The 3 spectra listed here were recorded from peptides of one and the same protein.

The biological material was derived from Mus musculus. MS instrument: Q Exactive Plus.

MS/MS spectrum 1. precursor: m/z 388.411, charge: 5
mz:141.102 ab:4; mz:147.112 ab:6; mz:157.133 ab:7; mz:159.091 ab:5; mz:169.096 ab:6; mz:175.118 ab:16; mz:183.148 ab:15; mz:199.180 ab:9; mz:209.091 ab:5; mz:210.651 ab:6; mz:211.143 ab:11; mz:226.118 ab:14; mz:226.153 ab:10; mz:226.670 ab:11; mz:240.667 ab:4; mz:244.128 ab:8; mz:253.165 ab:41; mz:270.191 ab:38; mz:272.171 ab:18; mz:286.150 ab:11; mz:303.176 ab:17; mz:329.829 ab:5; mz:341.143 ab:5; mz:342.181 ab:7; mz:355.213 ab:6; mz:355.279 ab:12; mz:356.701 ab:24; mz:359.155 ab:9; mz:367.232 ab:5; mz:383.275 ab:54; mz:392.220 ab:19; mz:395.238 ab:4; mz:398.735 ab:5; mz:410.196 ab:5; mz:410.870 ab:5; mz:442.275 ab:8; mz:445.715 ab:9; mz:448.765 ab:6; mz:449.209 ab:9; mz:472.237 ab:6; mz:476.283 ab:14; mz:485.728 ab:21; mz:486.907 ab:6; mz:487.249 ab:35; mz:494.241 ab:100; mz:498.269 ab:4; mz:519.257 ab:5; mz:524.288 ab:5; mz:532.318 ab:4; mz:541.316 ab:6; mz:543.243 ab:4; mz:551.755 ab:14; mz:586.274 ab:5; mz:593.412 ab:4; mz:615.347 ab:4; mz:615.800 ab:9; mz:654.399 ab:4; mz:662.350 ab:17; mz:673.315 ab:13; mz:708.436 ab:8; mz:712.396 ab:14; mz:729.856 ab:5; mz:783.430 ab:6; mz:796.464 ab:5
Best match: LRLPLDKDPAREC[Carbamidomethyl]AQR, probability 99%
Peak assignments: 141.102 = internal PA-CO | 169.096 = internal PA | 175.118 = y1 | 183.148 = internal LP-CO | 211.143 = internal LP | 240.667 = b4^2+ | 244.128 = internal DK | 253.165 = b2-NH3 | 270.191 = b2 | 286.150 = y2-NH3 | 303.176 = y2 | 329.829 = y8^3+ | 355.279 = a3 | 359.155 = internal DKD | 383.275 = b3 | 410.196 = y6^2+ | 410.870 = y10^3+ | 445.715 = y7^2+ | 449.209 = y11^3+ | 472.237 = internal LDKD | 476.283 = b8^2+ | 485.728 = y8-NH3^2+ | 486.907 = y12^3+ | 494.241 = y8^2+ | 519.257 = y13^3+ | 543.243 = y9-NH3^2+ | 551.755 = y9^2+ | 593.412 = b5 | 615.800 = y10^2+ | 673.315 = y11^2+ | 708.436 = b6 | 729.856 = y12^2+

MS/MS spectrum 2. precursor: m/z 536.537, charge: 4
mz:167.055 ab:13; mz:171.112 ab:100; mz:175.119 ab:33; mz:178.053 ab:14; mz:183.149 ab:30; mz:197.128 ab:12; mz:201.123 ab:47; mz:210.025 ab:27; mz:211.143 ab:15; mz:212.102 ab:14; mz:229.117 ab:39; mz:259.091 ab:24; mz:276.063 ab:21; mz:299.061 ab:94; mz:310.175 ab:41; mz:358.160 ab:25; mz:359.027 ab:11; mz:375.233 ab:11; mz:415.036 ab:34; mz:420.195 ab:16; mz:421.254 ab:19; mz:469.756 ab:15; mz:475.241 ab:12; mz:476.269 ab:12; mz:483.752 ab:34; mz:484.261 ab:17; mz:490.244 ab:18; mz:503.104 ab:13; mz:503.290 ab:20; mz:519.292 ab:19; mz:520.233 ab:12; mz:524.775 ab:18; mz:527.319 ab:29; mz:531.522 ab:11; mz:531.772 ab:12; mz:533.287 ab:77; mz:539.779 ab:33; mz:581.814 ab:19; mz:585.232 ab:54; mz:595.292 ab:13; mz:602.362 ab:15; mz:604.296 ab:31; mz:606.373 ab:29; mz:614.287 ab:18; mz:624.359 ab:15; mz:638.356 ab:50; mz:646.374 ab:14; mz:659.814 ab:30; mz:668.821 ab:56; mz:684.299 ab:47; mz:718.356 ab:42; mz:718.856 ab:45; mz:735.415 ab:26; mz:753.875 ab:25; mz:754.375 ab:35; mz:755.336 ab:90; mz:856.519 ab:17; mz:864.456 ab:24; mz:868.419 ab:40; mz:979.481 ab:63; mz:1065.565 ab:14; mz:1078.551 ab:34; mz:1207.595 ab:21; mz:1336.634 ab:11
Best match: NPAHPVRGHVPLIAVC[Carbamidomethyl]DYK, probability 99%
Peak assignments: 212.102 = b2 | 310.175 = y2 | 420.195 = b4 | 475.241 = b9-NH3^2+ | 483.752 = b9^2+ | 484.261 = b9^2+ isotope | 524.775 = b10-NH3^2+ | 533.287 = b10^2+ | 539.779 = y9^2+ | 581.814 = b11^2+ | 585.232 = y4 | 638.356 = b12^2+ | 646.374 = internal PVRGHV | 684.299 = y5 | 755.336 = y6 | 868.419 = y7 | 1065.565 = b10 | 1078.551 = y9

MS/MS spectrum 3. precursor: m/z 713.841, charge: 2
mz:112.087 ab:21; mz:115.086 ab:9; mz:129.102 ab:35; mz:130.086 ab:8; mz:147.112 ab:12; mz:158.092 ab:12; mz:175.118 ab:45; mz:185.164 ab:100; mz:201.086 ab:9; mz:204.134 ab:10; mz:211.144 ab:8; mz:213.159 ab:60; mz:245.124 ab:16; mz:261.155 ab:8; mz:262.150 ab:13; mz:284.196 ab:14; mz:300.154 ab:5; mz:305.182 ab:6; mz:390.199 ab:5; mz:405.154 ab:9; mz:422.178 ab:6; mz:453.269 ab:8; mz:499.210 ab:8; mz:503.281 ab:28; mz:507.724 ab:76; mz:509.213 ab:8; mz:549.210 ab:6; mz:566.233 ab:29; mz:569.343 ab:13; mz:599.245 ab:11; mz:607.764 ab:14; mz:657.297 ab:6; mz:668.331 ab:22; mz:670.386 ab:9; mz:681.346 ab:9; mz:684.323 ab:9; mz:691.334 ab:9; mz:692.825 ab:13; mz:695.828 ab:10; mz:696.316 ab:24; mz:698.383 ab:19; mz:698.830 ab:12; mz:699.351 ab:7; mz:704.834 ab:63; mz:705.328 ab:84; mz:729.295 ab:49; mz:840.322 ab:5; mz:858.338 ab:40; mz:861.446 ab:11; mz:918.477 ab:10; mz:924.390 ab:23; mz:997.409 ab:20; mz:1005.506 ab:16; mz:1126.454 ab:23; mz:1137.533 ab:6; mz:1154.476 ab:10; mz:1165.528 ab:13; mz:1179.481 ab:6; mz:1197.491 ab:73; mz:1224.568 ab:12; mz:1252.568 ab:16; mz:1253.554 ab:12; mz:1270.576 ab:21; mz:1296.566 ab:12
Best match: LVAEREYGSC[Carbamidomethyl]SR, probability 99%
Peak assignments: 112.087 = immonium R-NH3 | 158.092 = y1-NH3 | 175.118 = y1 | 185.164 = a2 | 201.086 = internal AE | 213.159 = b2 | 245.124 = y2-NH3 | 262.150 = y2 | 284.196 = b3 | 300.154 = internal VAE | 405.154 = y3-NH3 | 422.178 = y3 | 499.210 = y8-NH3^2+ | 507.724 = y8^2+ | 509.213 = y4 | 549.210 = y5-NH3 | 566.233 = y5 | 569.343 = b5 | 599.245 = y10-NH3^2+ | 607.764 = y10^2+ | 657.297 = y11^2+ | 670.386 = a6 | 681.346 = b6-NH3 | 698.383 = b6 | 704.834 = precursor-H2O^2+ | 705.328 = precursor-NH3^2+ | 729.295 = y6 | 840.322 = y7-H2O | 858.338 = y7 | 861.446 = b7 | 918.477 = b8 | 997.409 = y8-NH3 | 1005.506 = b9 | 1126.454 = y9-NH3 | 1137.533 = a10 | 1165.528 = b10 | 1197.491 = y10-NH3 | 1224.568 = a11 | 1252.568 = b11 | 1253.554 = b11 isotope | 1296.566 = y11-NH3

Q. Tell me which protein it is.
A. Plectin (Plec, Q9QXS1).